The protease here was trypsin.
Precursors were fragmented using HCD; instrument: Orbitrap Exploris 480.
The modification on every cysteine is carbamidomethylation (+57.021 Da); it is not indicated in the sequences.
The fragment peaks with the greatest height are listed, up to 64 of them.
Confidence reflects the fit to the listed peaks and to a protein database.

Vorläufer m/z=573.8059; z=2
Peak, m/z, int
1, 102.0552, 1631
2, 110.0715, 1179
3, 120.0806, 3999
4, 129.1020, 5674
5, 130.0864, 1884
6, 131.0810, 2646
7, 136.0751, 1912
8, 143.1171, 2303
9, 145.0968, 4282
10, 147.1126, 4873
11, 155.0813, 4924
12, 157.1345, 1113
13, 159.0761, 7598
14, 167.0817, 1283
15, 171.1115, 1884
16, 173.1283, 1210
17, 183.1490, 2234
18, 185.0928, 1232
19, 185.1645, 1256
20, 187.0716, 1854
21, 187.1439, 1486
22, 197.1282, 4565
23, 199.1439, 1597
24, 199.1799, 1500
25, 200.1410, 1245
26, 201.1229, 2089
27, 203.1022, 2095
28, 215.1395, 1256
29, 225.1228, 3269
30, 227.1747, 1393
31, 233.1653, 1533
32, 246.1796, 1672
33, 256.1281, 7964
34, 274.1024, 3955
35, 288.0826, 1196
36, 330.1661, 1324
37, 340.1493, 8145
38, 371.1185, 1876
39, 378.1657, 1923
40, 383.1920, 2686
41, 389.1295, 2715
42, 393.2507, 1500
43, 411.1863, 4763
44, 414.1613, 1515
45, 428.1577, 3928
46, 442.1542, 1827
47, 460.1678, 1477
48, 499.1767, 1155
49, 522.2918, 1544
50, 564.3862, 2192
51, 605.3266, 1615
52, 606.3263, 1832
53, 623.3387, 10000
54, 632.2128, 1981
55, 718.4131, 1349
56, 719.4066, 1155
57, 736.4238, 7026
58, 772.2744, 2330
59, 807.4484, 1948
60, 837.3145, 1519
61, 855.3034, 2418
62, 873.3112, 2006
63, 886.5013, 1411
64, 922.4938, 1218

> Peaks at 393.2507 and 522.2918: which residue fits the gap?
gap=129.0411; residue=glutamate (E); residue mass=129.0426

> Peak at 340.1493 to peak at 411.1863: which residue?
Gap of 71.0370 observed, consistent with residue mass 71.0371 for alanine (A).

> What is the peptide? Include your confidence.
- [Gln->pyro-Glu]-QLDALTEFVK (0.99)

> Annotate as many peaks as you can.
102.0552,Imm-E
120.0806,Imm-F
129.1020,y1-H2O
130.0864,y1-NH3
147.1126,y1
197.1282,a2
225.1228,b2
246.1796,y2
340.1493,b3
378.1657,internal-TEF
383.1920,a4
393.2507,y3
411.1863,b4
522.2918,y4
605.3266,y5-H2O
623.3387,y5
718.4131,y6-H2O
736.4238,y6
922.4938,y8

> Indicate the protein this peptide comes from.
Aspartate--tRNA ligase (aspS, Q8A9E3, Bacteroides thetaiotaomicron), residues 331 to 340; number of other genes with the same peptide: 3.

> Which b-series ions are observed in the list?
b2, b3 and b4.

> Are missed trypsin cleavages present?
None.

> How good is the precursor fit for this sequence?
Taking 573.8057 as the calculated m/z, the error equals +0.4 ppm.